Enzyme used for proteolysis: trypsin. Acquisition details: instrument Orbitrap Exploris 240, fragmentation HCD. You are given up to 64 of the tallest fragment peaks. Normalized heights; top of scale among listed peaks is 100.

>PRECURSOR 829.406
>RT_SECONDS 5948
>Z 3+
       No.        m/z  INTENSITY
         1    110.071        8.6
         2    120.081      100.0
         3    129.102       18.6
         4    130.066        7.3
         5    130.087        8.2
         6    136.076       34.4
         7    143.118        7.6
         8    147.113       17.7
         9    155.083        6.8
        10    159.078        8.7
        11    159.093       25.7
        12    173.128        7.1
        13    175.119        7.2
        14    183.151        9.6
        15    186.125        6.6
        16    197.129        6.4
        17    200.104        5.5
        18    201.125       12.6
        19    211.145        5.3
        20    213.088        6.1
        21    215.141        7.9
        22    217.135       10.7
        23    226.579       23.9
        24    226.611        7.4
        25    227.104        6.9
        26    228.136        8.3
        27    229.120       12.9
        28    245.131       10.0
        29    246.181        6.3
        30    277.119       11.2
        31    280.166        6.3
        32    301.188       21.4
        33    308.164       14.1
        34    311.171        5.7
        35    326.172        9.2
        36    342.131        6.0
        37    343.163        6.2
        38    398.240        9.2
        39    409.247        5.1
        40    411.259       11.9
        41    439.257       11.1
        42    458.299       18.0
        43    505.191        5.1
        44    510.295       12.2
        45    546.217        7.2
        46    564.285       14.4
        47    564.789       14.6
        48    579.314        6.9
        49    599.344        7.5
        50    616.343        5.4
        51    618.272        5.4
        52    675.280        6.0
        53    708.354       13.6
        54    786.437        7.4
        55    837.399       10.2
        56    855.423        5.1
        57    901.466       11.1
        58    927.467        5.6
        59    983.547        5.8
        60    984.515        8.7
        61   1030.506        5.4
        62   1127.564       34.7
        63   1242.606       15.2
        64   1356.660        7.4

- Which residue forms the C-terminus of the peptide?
  Lysine, written K.

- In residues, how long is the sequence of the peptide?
  21 amino acid residues.

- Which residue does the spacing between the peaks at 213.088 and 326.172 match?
  Here the gap is 113.084, a match for leucine or isoleucine (L/I) with its residue mass of 113.084.

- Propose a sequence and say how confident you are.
  [Gln->pyro-Glu]-QTLLGTEEFEIDPEDYITYVK
Estimated probability: 99%

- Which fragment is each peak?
  immonium F (120.081); y1-H2O+ (129.102); y1-NH3+ (130.087); immonium Y (136.076); y1+ (147.113); internal GT (159.078); internal TL-H2O (197.129); internal ID-CO (201.125); b2+ (213.088); internal TL (215.141); internal PE (227.104); internal ID (229.120); y2+ (246.181); internal EF (277.119); b3-H2O+ (308.164); b3+ (326.172); internal DPE (342.131); y3+ (409.247); a4+ (411.259); b4+ (439.257); internal PEDY (505.191); y4+ (510.295); y9++ (564.285); y9++ isotope (564.789); b6-H2O+ (579.314); b7-H2O+ (708.354); y6+ (786.437); b8-H2O+ (837.399); b8+ (855.423); y7+ (901.466); y8+ (1030.506); y9+ (1127.564); y10+ (1242.606)

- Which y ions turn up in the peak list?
  y1, y2, y3, y4, y6, y7, y8, y9 and y10.